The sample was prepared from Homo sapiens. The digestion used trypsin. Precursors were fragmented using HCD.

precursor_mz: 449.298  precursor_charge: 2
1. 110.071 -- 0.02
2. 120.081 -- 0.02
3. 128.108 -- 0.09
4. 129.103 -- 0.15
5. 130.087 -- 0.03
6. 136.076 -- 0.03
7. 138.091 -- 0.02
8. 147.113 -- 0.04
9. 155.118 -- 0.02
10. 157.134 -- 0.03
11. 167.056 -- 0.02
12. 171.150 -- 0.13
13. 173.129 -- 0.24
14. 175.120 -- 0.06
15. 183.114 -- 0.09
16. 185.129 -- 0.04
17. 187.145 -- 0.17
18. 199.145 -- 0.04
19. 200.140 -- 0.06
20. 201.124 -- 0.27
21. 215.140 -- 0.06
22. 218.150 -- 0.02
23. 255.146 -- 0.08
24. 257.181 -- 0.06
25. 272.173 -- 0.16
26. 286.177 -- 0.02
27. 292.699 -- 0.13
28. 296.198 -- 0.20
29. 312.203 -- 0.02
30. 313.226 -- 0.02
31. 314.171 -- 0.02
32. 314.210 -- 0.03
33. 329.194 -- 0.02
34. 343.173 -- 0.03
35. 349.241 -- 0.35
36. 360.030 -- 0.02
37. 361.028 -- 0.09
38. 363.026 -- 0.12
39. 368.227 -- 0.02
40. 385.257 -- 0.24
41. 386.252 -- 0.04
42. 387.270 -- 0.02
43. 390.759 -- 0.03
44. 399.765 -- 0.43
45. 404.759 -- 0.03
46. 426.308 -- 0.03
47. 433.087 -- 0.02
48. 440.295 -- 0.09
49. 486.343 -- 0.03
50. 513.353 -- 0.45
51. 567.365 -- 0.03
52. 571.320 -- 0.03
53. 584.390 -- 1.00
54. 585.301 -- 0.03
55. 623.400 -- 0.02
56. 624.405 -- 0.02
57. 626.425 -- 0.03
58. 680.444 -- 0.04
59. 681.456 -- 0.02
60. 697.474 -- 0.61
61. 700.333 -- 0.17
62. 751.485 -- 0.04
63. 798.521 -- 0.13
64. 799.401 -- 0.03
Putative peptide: VTIAKIPR, 99%
PTMs: none; Chemical formula: C41H76N12O10; Calculated monoisotopic mass: 896.5807 Da; Bonds covered: 7 of 7; Order not fixed by the main ion series: none
Assigned peaks: 157.134 [int. IA-CO]; 173.129 [a2]; 175.120 [y1]; 183.114 [b2-H2O]; 185.129 [int. IA]; 187.145 [int. TI-CO]; 200.140 [int. AK]; 201.124 [b2]; 215.140 [int. TI]; 255.146 [y2-NH3]; 257.181 [y4++]; 272.173 [y2]; 286.177 [int. TIA]; 292.699 [y5++]; 296.198 [b3-H2O]; 313.226 [int. IAK]; 314.210 [b3]; 349.241 [y6++]; 368.227 [y3-NH3]; 385.257 [y3]; 390.759 [y7-H2O++]; 399.765 [y7++]; 426.308 [int. IAKI]; 440.295 [precursor-H2O++]; 513.353 [y4]; 567.365 [y5-NH3]; 584.390 [y5]; 626.425 [b6]; 680.444 [y6-NH3]; 697.474 [y6]; 798.521 [y7]